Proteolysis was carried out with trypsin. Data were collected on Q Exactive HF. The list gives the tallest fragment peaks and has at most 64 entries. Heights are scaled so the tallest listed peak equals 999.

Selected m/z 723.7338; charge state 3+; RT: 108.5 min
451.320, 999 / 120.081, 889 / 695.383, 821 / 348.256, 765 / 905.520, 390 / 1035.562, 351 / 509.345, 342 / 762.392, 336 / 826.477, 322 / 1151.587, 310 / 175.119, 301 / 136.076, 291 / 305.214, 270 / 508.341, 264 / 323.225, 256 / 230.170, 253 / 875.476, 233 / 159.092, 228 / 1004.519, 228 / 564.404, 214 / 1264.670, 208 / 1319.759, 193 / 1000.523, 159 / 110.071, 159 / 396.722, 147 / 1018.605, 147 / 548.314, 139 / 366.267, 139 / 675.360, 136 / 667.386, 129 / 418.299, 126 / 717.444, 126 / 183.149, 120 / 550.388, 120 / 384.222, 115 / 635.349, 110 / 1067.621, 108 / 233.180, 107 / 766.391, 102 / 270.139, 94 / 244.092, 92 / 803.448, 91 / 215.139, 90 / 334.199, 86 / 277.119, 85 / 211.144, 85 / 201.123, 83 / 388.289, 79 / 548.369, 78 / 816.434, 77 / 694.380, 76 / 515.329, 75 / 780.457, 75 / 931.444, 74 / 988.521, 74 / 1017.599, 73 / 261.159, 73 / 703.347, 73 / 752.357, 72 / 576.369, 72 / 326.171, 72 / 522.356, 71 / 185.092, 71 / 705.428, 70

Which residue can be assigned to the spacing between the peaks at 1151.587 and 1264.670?
Difference 113.083, in line with leucine or isoleucine (L/I) (residue mass 113.084).

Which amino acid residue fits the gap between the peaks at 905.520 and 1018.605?
A difference of 113.085 is observed; it matches leucine or isoleucine (L/I), residue mass 113.084.

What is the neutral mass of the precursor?
By the relation M = (m/z − 1.00728) × 3, M is 2168.180 Da.

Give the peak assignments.
175.12 y1 | 515.33 y4 | 675.36 y5 | 762.39 y6 | 875.48 y7 | 1004.52 y8 | 1151.59 y9 | 1264.67 y10 | 548.31 b2 | 695.38 b3 | 905.52 b5 | 1018.61 b6 | 667.39 a3 | 120.08 Imm-F | 159.09 Imm-W | 305.21 tag ion

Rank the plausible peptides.
[TMTpro]-GWFPILFELSC[Carbamidomethyl]IINR
Probability: 0.99

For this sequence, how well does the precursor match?
Taking 723.7332 as the calculated m/z, the error equals +0.9 ppm.

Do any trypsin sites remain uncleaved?
Zero.